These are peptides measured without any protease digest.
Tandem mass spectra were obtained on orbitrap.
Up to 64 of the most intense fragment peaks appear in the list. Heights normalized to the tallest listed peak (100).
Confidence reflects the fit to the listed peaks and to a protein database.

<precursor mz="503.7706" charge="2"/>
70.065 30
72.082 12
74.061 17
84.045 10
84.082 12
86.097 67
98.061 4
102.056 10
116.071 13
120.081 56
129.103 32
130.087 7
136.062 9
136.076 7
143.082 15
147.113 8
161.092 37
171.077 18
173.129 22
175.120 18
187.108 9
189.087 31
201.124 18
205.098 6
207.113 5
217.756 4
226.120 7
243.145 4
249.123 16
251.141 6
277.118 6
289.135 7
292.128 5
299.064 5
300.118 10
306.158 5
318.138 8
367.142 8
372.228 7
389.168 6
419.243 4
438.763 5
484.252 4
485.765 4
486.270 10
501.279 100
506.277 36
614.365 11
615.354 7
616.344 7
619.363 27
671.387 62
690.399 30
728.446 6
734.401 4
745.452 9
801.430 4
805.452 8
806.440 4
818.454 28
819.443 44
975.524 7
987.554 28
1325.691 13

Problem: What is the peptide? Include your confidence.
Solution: TSFGLPQTR (confidence 0.99)

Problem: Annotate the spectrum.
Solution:
175.120 y1
501.279 y4
251.141 y4²⁺
614.365 y5
671.387 y6
818.454 y7
189.087 b2
484.252 y4-NH3
801.430 y7-NH3
171.077 b2-H2O
74.061 a1
161.092 a2
205.098 FG internal
226.120 PQ internal
292.128 SFG internal
70.065 immonium P
84.045 immonium Q-NH3
86.097 immonium L/I
120.081 immonium F

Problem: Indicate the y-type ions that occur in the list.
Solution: y1, y4, y5, y6 and y7.

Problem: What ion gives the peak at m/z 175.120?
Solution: The ion y1 gives the peak at m/z 175.120; it corresponds to the last residue (R), charge 1+.